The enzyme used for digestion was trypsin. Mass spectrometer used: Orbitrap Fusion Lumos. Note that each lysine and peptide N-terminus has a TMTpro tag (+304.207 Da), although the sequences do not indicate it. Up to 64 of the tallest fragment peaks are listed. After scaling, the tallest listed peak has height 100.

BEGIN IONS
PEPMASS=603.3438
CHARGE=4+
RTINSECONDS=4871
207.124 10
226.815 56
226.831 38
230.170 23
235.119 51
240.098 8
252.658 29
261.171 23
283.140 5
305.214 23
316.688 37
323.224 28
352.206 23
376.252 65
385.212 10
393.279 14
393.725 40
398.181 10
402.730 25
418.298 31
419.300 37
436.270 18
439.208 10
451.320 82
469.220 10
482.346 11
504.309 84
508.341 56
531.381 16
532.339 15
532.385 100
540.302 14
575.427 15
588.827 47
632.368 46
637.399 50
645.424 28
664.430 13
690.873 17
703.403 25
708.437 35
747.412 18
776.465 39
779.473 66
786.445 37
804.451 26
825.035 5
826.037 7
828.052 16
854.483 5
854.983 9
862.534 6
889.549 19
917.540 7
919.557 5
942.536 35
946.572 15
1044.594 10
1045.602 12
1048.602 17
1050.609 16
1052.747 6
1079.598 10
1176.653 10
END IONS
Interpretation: AQQATLLGFPHYAAWK (high, 99%)
PTMs: only the fixed ones | Calculated mass: 2409.3454 Da | Error: +0.3 ppm | Intensity explained: 48% | Observed mass: 2409.346 Da | Stretches of unproven order: G8-F9
Matched peaks:
ion	m/z
y1	451.320
y2	637.399
y3	708.437
y4	779.473
y5	942.536
y6	1079.598
y6++	540.302
y7	1176.653
y7++	588.827
y9++	690.873
y10++	747.412
y12++	854.483
b1	376.252
b2	504.309
b3	632.368
b4	703.403
b5	804.451
b6	917.540
b5-H2O	786.445
int(PH-CO)	207.124
int(PH)	235.119
int(PHY)	398.181
int(GFPH)	439.208
int(PHYA)	469.220
tag ion	305.214
y12++ iso1	854.983
Likely interfering peptide: NILMIGPTGVGK (3+, m/z 603.37): y2 508.341, b2 532.339, b3 645.424, y4 664.430, b4 776.465, y6 862.534, b5 889.549, y7 919.557, b6 946.572